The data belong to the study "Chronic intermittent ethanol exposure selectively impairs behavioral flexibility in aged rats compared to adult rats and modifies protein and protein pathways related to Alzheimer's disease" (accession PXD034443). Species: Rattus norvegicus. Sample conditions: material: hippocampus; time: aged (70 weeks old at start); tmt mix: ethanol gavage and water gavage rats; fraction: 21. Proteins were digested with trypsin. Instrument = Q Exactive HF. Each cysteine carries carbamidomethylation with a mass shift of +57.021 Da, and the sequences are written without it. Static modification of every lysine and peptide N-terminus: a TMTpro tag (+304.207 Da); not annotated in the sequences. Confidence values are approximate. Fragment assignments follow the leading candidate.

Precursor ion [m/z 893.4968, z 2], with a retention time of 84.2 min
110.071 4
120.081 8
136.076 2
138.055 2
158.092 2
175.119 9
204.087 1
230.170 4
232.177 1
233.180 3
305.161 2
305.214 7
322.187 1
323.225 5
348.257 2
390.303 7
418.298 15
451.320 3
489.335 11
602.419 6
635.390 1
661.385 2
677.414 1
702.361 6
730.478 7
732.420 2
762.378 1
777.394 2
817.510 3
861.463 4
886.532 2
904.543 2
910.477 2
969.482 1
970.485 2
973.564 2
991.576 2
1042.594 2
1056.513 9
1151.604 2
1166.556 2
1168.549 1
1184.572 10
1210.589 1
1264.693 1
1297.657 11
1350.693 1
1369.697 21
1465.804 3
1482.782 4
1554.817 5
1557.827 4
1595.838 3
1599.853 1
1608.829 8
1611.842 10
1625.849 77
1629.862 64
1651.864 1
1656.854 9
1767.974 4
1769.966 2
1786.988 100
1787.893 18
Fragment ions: y1 +R (175.119), y2 +F (322.187), y5 +LSL (635.390), y8 +SSC (969.482), y9 +S (1056.513), y10 +Q (1184.572), y11 +L (1297.657), b1 +L (418.298), b2 +A (489.335), b3 +L (602.419), b4 +Q (730.478), b5 +S (817.510), b6 +S (904.543), b7 +S (991.576), b8 +C (1151.604), b9 +L (1264.693), y1-NH3 (158.092), y2-NH3 (305.161), y10-H2O (1166.556), y12-H2O (1350.693), b6-H2O (886.532), b7-H2O (973.564), a1 (390.303), imm F (120.081), tag ion (305.214)
Best candidate: LALQSSSCLSLFR
ID confidence: almost certain
PTMs: only the fixed ones
Precursor error: +0.6 ppm
Intensity explained: 24%
Bond coverage: 11 of 12
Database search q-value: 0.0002
Protein match: Nck-associated protein 1 (Nckap1, P55161)
Residues whose order the peaks leave open: S10-L11